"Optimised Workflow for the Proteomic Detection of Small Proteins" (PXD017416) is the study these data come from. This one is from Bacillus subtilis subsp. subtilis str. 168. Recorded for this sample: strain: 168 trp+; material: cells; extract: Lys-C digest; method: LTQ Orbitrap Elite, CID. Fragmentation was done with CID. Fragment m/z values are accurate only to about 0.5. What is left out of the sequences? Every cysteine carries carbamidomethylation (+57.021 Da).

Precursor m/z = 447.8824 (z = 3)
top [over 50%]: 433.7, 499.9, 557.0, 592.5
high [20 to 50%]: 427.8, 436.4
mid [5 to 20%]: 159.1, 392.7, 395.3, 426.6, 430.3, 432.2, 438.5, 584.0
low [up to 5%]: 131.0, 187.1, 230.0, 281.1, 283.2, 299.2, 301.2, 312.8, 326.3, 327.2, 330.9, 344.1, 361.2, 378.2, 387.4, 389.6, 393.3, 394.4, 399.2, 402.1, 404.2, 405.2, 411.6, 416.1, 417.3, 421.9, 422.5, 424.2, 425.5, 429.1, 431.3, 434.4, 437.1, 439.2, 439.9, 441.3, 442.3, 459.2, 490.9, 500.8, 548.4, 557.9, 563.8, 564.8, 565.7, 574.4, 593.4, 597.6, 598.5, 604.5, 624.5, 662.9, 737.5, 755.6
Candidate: (carb)-DANDVCAHIRK
P(correct): 0.80
Other contenders: nothing close
Assigned peaks:
  159.1 b1
  230.0 b2
  392.7 y6(2+)
  395.3 b7(2+) or y10(3+)
  499.9 y8(2+)
  557.0 y9(2+)
  592.5 y10(2+)
  598.5 b10(2+)